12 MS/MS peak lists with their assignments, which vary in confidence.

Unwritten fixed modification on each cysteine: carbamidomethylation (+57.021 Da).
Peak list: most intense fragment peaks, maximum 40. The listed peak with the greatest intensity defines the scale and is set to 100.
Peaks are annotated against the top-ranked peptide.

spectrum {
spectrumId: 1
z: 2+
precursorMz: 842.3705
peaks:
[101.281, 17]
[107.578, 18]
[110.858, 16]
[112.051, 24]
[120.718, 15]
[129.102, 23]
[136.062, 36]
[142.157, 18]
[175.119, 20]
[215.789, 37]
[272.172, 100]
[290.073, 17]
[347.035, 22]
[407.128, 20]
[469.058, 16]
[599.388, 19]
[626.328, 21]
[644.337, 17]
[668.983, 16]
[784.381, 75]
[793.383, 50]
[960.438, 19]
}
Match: unknown

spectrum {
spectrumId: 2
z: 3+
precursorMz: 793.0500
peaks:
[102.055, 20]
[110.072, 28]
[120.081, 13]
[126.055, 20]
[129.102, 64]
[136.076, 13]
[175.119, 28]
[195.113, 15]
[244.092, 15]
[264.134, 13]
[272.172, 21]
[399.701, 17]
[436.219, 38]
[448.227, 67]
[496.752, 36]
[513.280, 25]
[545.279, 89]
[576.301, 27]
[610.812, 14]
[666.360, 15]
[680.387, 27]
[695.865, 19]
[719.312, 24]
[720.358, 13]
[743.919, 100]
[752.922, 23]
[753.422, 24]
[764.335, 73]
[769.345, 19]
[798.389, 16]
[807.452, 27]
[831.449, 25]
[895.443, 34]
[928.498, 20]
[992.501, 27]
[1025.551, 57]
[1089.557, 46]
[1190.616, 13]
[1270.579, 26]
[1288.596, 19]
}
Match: none found

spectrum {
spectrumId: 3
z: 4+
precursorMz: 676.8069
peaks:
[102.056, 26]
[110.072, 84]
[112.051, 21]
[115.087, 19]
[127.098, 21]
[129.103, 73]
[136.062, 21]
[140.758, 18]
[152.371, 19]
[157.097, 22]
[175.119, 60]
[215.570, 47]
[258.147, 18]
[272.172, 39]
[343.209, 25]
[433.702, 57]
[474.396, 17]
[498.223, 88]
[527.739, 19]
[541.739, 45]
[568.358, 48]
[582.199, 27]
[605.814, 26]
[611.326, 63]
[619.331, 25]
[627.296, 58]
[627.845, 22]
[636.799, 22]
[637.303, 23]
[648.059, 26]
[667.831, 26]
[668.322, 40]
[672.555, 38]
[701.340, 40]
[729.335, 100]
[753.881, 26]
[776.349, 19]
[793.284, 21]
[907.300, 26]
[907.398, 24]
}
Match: none found

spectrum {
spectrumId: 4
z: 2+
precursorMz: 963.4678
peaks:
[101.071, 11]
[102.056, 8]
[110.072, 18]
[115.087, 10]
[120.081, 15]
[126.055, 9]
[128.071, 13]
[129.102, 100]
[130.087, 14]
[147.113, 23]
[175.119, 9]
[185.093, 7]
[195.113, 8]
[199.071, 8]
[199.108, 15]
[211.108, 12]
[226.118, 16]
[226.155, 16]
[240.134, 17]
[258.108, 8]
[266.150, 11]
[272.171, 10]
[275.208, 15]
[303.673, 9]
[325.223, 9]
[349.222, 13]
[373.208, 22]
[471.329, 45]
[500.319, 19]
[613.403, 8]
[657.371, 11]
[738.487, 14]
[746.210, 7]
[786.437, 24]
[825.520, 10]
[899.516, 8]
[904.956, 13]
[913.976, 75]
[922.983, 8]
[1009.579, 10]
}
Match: unidentified

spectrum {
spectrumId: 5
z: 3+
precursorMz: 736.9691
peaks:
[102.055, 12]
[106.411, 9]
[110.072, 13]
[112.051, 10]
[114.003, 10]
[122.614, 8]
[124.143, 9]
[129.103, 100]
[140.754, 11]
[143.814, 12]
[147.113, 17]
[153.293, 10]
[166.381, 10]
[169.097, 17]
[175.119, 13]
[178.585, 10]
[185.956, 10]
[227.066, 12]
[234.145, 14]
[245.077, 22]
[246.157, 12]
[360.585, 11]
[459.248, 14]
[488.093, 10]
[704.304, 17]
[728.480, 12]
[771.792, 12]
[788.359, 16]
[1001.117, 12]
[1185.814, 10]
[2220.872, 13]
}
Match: none found

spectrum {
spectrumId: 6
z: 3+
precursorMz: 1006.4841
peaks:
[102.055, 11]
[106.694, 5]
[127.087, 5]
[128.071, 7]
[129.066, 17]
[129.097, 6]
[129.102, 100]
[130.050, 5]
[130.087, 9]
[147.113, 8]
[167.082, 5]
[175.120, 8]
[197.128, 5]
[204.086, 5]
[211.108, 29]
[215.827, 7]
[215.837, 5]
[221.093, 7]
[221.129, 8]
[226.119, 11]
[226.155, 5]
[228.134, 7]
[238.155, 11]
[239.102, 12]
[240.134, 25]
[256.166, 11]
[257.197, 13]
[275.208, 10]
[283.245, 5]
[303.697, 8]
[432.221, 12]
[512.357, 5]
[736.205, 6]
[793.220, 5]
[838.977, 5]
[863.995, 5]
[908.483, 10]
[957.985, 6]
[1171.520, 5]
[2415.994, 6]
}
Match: no peptide assigned

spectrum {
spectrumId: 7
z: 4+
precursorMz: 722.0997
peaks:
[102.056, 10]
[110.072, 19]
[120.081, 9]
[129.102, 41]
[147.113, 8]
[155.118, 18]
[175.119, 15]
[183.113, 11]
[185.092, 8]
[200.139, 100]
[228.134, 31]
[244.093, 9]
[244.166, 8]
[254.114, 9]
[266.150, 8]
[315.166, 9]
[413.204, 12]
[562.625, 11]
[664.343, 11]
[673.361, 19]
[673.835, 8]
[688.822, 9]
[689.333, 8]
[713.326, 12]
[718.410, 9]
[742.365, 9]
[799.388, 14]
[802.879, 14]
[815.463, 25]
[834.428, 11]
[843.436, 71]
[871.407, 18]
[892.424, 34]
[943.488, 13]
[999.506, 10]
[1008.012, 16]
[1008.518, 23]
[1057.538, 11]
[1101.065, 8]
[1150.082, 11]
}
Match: none found

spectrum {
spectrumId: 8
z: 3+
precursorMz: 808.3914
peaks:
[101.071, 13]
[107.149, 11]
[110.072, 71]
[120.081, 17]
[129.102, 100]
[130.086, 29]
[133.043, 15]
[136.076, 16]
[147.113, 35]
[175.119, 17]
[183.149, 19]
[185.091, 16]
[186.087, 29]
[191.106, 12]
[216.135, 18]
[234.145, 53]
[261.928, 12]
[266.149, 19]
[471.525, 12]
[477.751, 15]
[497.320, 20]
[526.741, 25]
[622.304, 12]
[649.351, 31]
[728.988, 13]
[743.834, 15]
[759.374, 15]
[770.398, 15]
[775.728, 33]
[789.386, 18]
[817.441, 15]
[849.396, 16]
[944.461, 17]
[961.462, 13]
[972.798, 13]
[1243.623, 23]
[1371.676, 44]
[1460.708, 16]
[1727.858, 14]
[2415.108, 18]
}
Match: no peptide assigned

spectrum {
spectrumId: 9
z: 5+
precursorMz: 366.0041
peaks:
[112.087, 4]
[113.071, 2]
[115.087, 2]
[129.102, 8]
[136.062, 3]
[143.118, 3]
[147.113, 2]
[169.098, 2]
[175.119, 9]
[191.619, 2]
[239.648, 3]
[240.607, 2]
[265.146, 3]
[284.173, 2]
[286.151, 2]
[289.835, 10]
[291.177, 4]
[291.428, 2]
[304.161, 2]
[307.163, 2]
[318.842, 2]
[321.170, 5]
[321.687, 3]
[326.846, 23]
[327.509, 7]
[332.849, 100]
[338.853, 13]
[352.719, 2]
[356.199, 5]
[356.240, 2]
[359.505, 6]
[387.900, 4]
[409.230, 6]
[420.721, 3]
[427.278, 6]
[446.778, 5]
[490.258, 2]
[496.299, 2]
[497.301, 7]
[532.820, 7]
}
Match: unidentified

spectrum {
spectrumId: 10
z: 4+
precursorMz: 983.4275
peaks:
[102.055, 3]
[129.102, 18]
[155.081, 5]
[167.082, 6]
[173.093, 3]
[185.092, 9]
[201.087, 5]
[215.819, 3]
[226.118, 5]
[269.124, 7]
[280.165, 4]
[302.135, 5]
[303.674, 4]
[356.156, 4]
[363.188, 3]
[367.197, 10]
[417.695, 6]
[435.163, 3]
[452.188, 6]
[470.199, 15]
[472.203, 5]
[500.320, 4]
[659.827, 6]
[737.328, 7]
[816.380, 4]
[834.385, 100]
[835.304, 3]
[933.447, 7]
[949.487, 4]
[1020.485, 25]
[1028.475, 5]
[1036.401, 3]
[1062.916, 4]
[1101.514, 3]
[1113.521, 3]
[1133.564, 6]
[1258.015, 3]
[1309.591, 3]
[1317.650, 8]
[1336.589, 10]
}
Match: unknown

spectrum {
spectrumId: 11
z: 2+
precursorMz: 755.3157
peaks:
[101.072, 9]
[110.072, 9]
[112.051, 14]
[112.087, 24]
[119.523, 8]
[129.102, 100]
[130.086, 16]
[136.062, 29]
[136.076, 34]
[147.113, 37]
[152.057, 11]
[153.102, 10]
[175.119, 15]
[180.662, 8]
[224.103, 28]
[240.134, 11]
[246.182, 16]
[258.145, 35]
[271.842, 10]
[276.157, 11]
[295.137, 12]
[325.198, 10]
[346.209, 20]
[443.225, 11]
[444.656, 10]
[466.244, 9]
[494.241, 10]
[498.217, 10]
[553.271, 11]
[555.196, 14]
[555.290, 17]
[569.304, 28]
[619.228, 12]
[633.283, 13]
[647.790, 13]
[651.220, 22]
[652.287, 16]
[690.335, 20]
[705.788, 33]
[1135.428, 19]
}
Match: no reliable match

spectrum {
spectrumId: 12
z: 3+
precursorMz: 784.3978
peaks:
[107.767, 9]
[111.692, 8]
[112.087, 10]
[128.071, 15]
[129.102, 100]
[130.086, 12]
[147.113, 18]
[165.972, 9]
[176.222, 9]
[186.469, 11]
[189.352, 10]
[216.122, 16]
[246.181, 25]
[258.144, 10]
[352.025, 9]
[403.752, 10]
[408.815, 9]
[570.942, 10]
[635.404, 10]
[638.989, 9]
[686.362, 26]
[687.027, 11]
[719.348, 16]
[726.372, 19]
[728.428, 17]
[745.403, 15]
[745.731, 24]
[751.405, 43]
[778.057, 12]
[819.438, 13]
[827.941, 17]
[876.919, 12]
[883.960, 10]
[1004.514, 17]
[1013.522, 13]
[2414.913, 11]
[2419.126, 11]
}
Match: unknown

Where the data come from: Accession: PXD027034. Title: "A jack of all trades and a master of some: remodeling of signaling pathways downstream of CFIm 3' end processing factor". The sample analysed here came from Homo sapiens. These spectra were measured on Q Exactive HF.